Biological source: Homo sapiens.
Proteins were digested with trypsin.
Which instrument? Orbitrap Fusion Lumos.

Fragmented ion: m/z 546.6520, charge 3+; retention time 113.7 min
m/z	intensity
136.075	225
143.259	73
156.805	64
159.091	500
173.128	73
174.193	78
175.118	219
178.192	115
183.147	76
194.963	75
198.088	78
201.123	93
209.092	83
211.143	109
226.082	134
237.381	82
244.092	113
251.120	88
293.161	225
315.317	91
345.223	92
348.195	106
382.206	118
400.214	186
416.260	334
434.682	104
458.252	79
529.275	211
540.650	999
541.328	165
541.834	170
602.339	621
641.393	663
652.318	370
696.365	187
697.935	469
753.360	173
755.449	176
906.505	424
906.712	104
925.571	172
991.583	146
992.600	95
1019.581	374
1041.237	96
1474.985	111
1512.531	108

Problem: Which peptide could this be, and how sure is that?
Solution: QDLSLRPLIWAAVR, probability 99%

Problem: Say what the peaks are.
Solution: 159.091: imm(W), 173.128: int(LS-CO), 175.118: y1, 183.147: int(PL-CO), 201.123: int(LS), 211.143: int(PL), 226.082: b2-H2O, 244.092: b2, 293.161: y5-NH3^2, 345.223: y3, 348.195: b6-H2O^2, 416.260: y4, 540.650: precursor-H2O^3, 541.328: y9^2, 541.834: y9^2 iso1, 602.339: y5, 641.393: y11^2, 696.365: b6-NH3, 697.935: y12^2, 755.449: y13^2, 906.505: b8-NH3, 925.571: y8, 1019.581: b9-NH3

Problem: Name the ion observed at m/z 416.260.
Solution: m/z: 416.260 | Ion: y4 | Description: the last 4 residues (AAVR), charge 1+

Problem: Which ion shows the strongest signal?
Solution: m/z 540.650: precursor-H2O^3, the whole peptide after loss of water.

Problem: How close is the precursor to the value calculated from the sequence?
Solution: Calc. m/z 546.6544, error -4.4 ppm.